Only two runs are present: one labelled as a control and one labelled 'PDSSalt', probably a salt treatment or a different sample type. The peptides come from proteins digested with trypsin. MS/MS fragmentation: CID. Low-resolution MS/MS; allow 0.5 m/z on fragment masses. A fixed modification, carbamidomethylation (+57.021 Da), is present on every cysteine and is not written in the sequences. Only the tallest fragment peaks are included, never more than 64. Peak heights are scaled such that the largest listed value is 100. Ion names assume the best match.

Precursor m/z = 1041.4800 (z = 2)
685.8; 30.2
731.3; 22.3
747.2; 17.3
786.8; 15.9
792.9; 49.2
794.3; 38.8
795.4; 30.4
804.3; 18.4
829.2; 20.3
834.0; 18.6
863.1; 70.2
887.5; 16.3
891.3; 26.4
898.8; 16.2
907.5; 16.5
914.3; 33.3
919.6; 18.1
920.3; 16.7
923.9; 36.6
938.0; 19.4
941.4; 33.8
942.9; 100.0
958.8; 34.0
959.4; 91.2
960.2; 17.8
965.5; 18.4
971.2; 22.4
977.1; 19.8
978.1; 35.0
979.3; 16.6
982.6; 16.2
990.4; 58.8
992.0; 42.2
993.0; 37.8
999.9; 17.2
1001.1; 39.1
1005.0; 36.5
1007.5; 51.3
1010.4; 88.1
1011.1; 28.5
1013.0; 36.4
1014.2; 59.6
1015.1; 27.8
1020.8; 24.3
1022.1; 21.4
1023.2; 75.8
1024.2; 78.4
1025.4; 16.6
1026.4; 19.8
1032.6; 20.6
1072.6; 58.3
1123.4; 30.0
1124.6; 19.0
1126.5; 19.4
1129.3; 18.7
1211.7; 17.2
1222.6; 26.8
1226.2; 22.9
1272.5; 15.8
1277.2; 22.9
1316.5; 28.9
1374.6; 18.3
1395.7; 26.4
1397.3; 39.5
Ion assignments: b8 731.3, b10 959.4, y20 2+ 992.0, y10 1010.4, prec-H2O 2+ 1032.6, b11 1072.6, y11 1123.4, y11 isotope 1124.6, y12 1222.6
What it could be: {"VVGTGEGMEVISDTDTGTDAK": "90%"}
Modified residues: none | Formula: C84H140N22O37S | Monoisotopic mass: 2080.9470 Da | Matched intensity: 19% | Measured neutral mass: 2080.945 Da | Order not fixed by the main ion series: V2-M8, S12-K21